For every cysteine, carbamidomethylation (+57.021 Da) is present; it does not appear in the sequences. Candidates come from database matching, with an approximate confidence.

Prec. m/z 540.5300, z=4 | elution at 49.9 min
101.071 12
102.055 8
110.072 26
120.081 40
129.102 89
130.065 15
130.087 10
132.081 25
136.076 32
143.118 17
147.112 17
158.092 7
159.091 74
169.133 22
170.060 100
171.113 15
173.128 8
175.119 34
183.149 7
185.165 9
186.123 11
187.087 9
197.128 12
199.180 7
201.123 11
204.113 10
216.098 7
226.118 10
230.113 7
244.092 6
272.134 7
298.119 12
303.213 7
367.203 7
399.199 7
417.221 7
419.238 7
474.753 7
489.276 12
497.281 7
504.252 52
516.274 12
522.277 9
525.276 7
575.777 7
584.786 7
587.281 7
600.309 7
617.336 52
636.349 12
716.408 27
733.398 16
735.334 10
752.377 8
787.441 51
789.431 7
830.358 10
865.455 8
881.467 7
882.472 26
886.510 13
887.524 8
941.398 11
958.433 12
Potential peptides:
  WQVSREDQDKVAVLSQNR with an M+1 precursor (probable, 90%)
Chemical formula: C91H148N30O31; Explained intensity: 32%; Backbone bonds with an ion: 7 of 17; Species: Homo sapiens; Stretches of unproven order: W1-K10, Q16-N17
Fragment annotation:
175.119 → y1
417.221 → y3
504.252 → y4
617.336 → y5
716.408 → y6
787.441 → y7
886.510 → y8
158.092 → y1-NH3
272.134 → y2-NH3
600.309 → y5-NH3
298.119 → b2-NH3
101.071 → immonium Q
102.055 → immonium E
159.091 → immonium W

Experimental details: Source organism: Homo sapiens. The sample: material: peripheral blood mononuclear cells; treatment: inflammatory stimulation; extract: cytoplasmic protein fraction; method: Q Exactive, shotgun LC-MS/MS. The proteins had been digested by trypsin. Fragmentation mode: HCD.